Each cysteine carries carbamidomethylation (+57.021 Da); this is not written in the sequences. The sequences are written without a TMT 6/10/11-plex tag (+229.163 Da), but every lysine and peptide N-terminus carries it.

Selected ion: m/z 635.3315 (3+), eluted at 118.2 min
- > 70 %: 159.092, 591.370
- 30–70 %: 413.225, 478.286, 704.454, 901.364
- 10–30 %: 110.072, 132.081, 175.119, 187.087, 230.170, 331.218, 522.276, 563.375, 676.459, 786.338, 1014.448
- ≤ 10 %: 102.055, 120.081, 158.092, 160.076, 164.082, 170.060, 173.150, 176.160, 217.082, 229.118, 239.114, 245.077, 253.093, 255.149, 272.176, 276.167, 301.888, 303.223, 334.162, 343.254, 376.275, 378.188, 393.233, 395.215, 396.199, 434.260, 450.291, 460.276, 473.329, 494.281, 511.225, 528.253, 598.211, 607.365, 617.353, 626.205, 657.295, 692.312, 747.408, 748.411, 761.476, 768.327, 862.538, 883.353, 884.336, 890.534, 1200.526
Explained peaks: 175.119 -> y1 +R, 276.167 -> y2 +T, 413.225 -> y3 +H, 528.253 -> y4 +D, 657.295 -> y5 +E, 786.338 -> y6 +E, 901.364 -> y7 +N[+0.9840], 1014.448 -> y8 +I, 1200.526 -> y9 +W, 331.218 -> b1 +T, 478.286 -> b2 +F, 591.370 -> b3 +L, 704.454 -> b4 +I, 890.534 -> b5 +W, 158.092 -> y1-NH3, 395.215 -> y3-H2O, 396.199 -> y3-NH3, 511.225 -> y4-NH3, 768.327 -> y6-H2O, 883.353 -> y7-H2O, 884.336 -> y7-NH3, 460.276 -> b2-H2O, 303.223 -> a1, 450.291 -> a2, 563.375 -> a3, 676.459 -> a4, 862.538 -> a5, 217.082 -> internal-N[+0.9840]E-CO, 229.118 -> internal-IN[+0.9840], 239.114 -> internal-HT, 245.077 -> internal-N[+0.9840]E, 253.093 -> internal-DH, 102.055 -> immonium E, 110.072 -> immonium H, 120.081 -> immonium F, 159.092 -> immonium W, 230.170 -> tag ion
Best hit: TFLIWIN[+0.9840]EEDHTR
Conf.: 0.99
Mods: deamidation on N7
Theoretical neutral mass: 1902.9679 Da
Error: +2.5 ppm
Intensity explained: 85%
Bonds covered: 12 of 12
Protein: Creatine kinase S-type, mitochondrial (Ckmt2, Q6P8J7)
Residues: 258-270
Organism: Mus musculus
Measured neutral mass: 1902.973 Da

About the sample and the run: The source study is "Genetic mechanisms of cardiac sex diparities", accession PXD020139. This sample is of Mus musculus origin. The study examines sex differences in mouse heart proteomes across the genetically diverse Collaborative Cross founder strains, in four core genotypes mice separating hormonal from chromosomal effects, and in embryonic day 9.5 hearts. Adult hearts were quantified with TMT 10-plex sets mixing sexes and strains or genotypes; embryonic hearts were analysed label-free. Sample details: material: heart; mixed conditions: sexes and strains or genotypes in one TMT set; fraction: 3. The peptides result from digestion with trypsin. Fragmentation was carried out by HCD, with Q Exactive HF as the instrument.